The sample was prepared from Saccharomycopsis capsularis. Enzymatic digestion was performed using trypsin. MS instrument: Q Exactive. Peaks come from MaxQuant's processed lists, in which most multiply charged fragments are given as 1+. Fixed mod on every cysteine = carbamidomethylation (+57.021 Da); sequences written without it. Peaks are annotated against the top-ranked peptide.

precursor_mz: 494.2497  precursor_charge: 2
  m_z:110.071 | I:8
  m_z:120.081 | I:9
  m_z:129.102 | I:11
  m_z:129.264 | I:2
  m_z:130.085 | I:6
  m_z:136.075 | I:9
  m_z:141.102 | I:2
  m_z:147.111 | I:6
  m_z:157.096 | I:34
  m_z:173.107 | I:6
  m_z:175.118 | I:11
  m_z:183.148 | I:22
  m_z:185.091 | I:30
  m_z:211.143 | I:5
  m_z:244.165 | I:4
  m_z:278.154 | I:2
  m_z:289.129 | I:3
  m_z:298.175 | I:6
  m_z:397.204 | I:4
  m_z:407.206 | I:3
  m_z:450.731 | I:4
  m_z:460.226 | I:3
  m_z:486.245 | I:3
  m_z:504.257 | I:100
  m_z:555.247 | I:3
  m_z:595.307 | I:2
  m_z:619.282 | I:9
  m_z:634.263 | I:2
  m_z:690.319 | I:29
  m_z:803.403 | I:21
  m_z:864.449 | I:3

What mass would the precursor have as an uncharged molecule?
The calculation (m/z − 1.00728) × 2 returns 986.485 Da.

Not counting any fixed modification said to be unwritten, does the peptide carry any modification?
Negative.

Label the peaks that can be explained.
175.118 = y1, 407.206 = y3, 504.257 = y4, 619.282 = y5, 690.319 = y6, 803.403 = y7, 450.731 = y8^2, 185.091 = b2, 298.175 = b3, 289.129 = y2-17, 486.245 = y4-18, 157.096 = a2, 183.148 = internal PI-28, 211.143 = internal PI, 397.204 = internal PIAD, 595.307 = internal PIADPT

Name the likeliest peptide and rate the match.
#1 SPIADPTMR [99%]

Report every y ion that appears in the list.
y1, y3, y4, y5, y6, y7 and y8.